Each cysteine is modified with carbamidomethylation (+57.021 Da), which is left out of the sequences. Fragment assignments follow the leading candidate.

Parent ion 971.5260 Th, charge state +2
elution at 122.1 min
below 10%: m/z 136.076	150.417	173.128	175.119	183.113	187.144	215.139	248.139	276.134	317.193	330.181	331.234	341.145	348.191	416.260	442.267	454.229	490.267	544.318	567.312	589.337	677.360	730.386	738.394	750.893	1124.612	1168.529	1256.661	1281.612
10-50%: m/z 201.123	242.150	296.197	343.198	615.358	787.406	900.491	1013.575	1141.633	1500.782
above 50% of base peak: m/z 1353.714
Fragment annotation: 175.119 is y1 | 317.193 is y3 | 416.260 is y4 | 544.318 is y6 | 615.358 is y7 | 730.386 is y8 | 787.406 is y9 | 900.491 is y10 | 1013.575 is y11 | 1141.633 is y12 | 1256.661 is y13 | 1353.714 is y14 | 677.360 is y14++ | 1500.782 is y15 | 750.893 is y15++ | 201.123 is b2 | 442.267 is b4 | 589.337 is b5 | 1124.612 is y12-NH3 | 183.113 is b2-H2O | 296.197 is b3-H2O | 173.128 is a2 | 187.144 is TL-CO internal | 215.139 is TL internal | 242.150 is LQ internal | 248.139 is QF-CO internal | 276.134 is QF internal | 341.145 is PDQ internal | 343.198 is TLQ internal | 454.229 is PDQL internal | 490.267 is TLQF internal | 567.312 is PDQLL internal
Leading candidate: VTLQFPDQLLGDAGAVAAR (0.99)
Mods: none
Chemical formula: C86H140N24O27
Monoisotopic mass: 1941.0320 Da
Mass error: +2.8 ppm
Protein match: 2-(3-amino-3-carboxypropyl)histidine synthase subunit 2 (Dph2, Q9CR25)
Neutral mass: 1941.037 Da
Order taken from the database: V1-T2, L3-Q4, G14-A15

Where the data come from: Biological source: Mus musculus. Experimental condition: genotype: wild type. The proteins had been digested by trypsin. The fragmentation method was HCD.